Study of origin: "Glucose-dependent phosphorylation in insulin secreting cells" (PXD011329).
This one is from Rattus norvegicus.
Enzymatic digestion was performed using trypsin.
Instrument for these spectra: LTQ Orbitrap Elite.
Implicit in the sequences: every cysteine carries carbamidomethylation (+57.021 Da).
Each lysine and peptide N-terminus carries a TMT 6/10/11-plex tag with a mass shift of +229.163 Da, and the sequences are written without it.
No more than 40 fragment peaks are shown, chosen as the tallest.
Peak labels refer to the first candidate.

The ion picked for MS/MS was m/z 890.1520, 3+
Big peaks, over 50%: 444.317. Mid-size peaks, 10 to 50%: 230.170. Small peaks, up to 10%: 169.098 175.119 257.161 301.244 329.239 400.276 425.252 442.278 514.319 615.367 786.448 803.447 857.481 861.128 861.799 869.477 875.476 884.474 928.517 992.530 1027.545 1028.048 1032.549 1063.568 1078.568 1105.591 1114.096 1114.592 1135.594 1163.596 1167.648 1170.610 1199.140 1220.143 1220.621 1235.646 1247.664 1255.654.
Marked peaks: [(175.119, "y1"), (442.278, "y4"), (786.448, "y8"), (857.481, "y9"), (928.517, "y10"), (1167.648, "y13"), (869.477, "y18++"), (1027.545, "y21++"), (1170.610, "y24++"), (329.239, "b1"), (400.276, "b2"), (514.319, "b3"), (615.367, "b4"), (803.447, "b6"), (1032.549, "b8"), (1163.596, "b9"), (1220.621, "b10"), (992.530, "b18++"), (1028.048, "b19++"), (1063.568, "b20++"), (1114.096, "b21++"), (1247.664, "b24++"), (257.161, "y2-NH3"), (425.252, "y4-NH3"), (301.244, "a1"), (1135.594, "a9"), (884.474, "precursor-NH3+++"), (230.170, "tag ion"), (1114.592, "b21++ isotope")]
Peptide: VANTSTQTMGPR[Dimethyl]PAAAATAATPAVR (confidence 0.85); none of these (confidence 0.15)
Monoisotopic mass: 2667.4329 Da
Bonds covered: 18 of 24
Taxon: Rattus norvegicus
Precursor neutral mass: 2667.434 Da
Order not shown by the fragments: S5-T6, P11-R12, P13-A15, P22-V24